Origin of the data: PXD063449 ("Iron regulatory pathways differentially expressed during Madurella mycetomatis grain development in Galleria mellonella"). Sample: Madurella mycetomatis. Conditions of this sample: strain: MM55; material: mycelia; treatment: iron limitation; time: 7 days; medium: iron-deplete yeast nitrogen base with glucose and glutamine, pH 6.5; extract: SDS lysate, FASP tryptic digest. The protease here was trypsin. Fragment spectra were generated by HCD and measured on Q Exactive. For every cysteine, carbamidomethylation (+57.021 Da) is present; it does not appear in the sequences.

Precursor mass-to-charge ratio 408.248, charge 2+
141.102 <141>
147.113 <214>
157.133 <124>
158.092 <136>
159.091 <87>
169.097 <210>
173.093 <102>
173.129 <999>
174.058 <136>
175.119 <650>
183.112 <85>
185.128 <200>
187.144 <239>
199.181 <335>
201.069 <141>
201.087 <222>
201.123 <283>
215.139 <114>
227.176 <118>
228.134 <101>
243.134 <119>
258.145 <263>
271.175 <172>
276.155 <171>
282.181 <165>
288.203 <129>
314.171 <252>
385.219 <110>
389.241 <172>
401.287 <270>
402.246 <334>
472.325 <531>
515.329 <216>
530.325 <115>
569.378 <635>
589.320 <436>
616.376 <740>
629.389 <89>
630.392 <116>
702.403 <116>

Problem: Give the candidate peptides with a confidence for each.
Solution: LLAELEK, high

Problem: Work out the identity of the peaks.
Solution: y1 = 147.113, a2 = 199.181, b2 = 227.176, y2-H2O = 258.145, y2 = 276.155, y3 = 389.241, y5 = 589.320, y6 = 702.403

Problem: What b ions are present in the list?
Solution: b2.

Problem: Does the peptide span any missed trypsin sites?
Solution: It has none.

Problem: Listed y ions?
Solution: y1, y2, y3, y5 and y6.